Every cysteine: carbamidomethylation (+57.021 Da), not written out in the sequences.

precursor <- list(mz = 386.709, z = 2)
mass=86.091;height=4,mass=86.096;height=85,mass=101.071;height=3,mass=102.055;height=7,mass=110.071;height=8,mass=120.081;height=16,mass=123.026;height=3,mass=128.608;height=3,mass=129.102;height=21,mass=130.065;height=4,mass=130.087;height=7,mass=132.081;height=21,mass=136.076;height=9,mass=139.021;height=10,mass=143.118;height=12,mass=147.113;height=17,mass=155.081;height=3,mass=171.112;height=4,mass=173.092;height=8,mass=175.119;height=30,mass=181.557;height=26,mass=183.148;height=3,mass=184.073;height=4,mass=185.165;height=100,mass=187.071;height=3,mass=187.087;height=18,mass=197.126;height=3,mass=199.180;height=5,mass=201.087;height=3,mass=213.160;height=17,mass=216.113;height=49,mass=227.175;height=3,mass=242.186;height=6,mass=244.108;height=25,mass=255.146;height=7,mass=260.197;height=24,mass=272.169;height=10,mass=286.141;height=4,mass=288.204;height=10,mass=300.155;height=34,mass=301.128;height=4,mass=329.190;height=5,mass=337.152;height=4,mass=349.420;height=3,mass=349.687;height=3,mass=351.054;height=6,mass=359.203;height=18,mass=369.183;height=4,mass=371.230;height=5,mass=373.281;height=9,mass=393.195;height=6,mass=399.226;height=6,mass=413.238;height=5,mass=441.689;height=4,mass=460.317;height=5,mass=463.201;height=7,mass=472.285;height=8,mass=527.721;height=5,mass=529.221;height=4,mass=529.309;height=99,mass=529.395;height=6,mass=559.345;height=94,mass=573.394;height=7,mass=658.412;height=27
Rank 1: GWGISPR
ID confidence: fairly confident, 95%
Intensity explained: 35% | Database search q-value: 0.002 | Precursor neutral mass: 771.403 Da | Peptide ends: one end was not made by the enzyme
Marked peaks:
175.119	y1
272.169	y2
359.203	y3
472.285	y4
529.309	y5
244.108	b2
301.128	b3
255.146	y2-NH3
349.687	y6-NH3^2
216.113	a2
86.096	imm(L/I)

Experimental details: The sample analysed here came from Mus musculus. Sample conditions: strain: immortalized bone-marrow-derived macrophages (iBMDM); material: cells; genotype: wild type; treatment: Pam3CSK4 priming then transfected Kdo2-lipid A (double stimulation); time: 6 h priming then 24 h transfection. The digest was prepared with trypsin. For these measurements the instrument was LTQ Orbitrap Elite and fragmentation was done by HCD.